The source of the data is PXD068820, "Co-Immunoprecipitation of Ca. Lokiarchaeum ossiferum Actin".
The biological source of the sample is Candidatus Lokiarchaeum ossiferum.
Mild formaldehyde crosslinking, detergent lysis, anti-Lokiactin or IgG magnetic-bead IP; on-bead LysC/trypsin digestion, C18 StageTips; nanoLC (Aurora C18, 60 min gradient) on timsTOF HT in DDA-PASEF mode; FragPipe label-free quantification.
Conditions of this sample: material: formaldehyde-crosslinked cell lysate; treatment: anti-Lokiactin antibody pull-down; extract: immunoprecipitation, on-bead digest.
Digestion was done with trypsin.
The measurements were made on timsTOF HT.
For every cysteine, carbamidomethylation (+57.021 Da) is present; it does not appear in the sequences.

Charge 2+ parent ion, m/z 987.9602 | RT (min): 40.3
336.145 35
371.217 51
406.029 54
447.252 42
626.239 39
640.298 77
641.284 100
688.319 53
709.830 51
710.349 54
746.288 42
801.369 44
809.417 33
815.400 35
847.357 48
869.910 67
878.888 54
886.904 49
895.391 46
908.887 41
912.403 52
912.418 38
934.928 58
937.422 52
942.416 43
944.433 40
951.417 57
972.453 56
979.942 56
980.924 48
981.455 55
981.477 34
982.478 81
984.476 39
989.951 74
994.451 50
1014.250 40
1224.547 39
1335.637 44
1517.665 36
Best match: AIVSSGYSNDPIMSNYEK
Probability: 60%
Not ruled out: none of these (40%)
Peak annotations: y5 = 640.298 | y16-H2O 2+ = 886.904 | y8 = 981.477 | b10 = 994.451 | b13 = 1335.637 | y13 = 1517.665